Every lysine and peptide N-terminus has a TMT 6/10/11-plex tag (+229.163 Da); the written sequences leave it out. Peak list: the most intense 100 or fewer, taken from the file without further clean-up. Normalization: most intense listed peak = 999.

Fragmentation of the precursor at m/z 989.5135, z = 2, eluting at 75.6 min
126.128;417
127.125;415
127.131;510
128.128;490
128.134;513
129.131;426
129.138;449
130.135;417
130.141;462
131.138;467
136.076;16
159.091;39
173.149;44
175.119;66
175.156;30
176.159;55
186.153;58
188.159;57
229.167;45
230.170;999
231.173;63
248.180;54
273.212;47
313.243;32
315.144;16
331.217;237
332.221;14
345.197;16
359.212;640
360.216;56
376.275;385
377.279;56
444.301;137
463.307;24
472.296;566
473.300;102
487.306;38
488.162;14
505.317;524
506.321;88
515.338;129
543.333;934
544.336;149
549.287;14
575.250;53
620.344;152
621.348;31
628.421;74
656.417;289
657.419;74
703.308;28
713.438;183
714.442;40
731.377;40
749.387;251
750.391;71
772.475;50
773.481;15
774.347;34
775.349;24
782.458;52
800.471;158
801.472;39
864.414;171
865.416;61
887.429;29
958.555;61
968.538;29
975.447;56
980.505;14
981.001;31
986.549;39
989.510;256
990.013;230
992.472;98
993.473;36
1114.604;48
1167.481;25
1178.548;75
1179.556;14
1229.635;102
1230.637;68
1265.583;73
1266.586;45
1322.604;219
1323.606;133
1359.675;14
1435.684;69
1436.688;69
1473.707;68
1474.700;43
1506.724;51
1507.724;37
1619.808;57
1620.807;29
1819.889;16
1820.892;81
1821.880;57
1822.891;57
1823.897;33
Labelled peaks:
126.128 → reporter
127.125 → reporter
127.131 → reporter
128.128 → reporter
128.134 → reporter
129.131 → reporter
129.138 → reporter
130.135 → reporter
130.141 → reporter
131.138 → reporter
159.091 → W immonium
230.170 → intact tag
231.173 → intact tag isotope
315.144 → int(WQ)
331.217 → a1+
332.221 → a1+ isotope
359.212 → b1+
360.216 → b1+ isotope
376.275 → y1+
377.279 → y1+ isotope
444.301 → a2+
472.296 → b2+
473.300 → b2+ isotope
487.306 → y2-H2O+
488.162 → int(QDED)
505.317 → y2+
506.321 → y2+ isotope
515.338 → a3+
543.333 → b3+
544.336 → b3+ isotope
620.344 → y3+
621.348 → y3+ isotope
628.421 → a4+
656.417 → b4+
657.419 → b4+ isotope
713.438 → b5+
714.442 → b5+ isotope
731.377 → y4-H2O+
749.387 → y4+
750.391 → y4+ isotope
772.475 → a6+
773.481 → a6+ isotope
782.458 → b6-H2O+
800.471 → b6+
801.472 → b6+ isotope
864.414 → y5+
865.416 → y5+ isotope
958.555 → a7+
968.538 → b7-H2O+
975.447 → y6-NH3+
980.505 → prec-H2O++
981.001 → prec-NH3++
986.549 → b7+
989.510 → prec++
990.013 → prec++ isotope
992.472 → y6+
993.473 → y6+ isotope
1114.604 → b8+
1178.548 → y7+
1179.556 → y7+ isotope
1229.635 → b9+
1230.637 → b9+ isotope
1265.583 → y8+
1266.586 → y8+ isotope
1322.604 → y9+
1323.606 → y9+ isotope
1435.684 → y10+
1436.688 → y10+ isotope
1473.707 → b11+
1474.700 → b11+ isotope
1506.724 → y11+
1507.724 → y11+ isotope
1619.808 → y12+
1620.807 → y12+ isotope
First choice: ELAIGSWQDEDEK (almost certain, 99%)
Molecular formula: C81[13C]8H138N18[15N]2O30 | Calculated mass: 1977.0097 Da | Precursor mass error: +1.4 ppm | Share of listed intensity explained: 93% | Backbone bonds with an ion: 12 of 12 | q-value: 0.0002 | From protein: LD33138p (Mtx2, Q9VW58) | Taxon: Drosophila melanogaster | Order taken from the database: none

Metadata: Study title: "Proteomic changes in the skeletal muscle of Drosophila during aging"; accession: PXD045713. The sample was sourced from Drosophila melanogaster. Experimental condition: run type: fraction series; strain: w1118; material: thorax (skeletal muscle), male; mixed conditions: age 1 week and 8 weeks; fraction: 8. Protease: trypsin. Setup: Orbitrap Fusion, HCD.